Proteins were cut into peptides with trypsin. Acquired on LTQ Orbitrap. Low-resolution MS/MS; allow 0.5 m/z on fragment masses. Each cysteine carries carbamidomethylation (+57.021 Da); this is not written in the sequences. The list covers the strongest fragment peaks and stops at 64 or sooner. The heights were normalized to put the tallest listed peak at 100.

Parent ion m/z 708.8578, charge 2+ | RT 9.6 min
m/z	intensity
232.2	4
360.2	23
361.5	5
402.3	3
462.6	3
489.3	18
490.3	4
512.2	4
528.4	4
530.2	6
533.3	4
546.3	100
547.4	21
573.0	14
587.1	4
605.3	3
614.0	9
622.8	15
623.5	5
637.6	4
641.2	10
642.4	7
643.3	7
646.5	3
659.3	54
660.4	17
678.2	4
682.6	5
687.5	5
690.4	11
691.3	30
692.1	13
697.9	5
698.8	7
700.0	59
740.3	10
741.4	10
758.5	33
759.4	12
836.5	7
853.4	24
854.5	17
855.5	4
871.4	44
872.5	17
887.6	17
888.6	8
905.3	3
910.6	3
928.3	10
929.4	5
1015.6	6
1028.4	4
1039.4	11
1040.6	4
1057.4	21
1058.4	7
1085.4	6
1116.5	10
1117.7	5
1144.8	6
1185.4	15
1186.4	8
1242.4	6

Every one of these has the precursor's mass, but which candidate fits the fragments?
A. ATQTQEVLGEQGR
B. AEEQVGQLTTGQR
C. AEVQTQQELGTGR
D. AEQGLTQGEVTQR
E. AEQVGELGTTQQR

A (ATQTQEVLGEQGR). Match counts for b and y ions: 17 for A, 6 for B, 5 for C, 1 for D and 4 for E.

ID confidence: near certain, 99%
Ion assignments:
- 546.3: y5
- 700.0: parent-H2O 2+
- 659.3: y6
- 871.4: b8
- 758.5: y7
- 853.4: b8-H2O
- 360.2: y3
- 1057.4: b10
- 547.4: y5 isotope
- 489.3: y4
- 887.6: y8
- 872.5: b8 isotope
- 660.4: y6 isotope
- 1185.4: b11
- 622.8: y11 2+
- 759.4: y7 isotope
- 1039.4: b10-H2O
- 641.2: b6-H2O or y6-H2O
- 928.3: b9
- 1116.5: y10
- 740.3: b7-H2O or y7-H2O
- 741.4: b7-NH3 or y7-NH3
- 614.0: y11-H2O 2+
- 1186.4: b11 isotope
- 888.6: y8 isotope
- 1058.4: b10 isotope
- 530.2: b5
- 1015.6: y9
- 929.4: b9 isotope
- 232.2: y2
- 490.3: y4 isotope
- 512.2: b5-H2O
- 910.6: b9-H2O
- 402.3: b4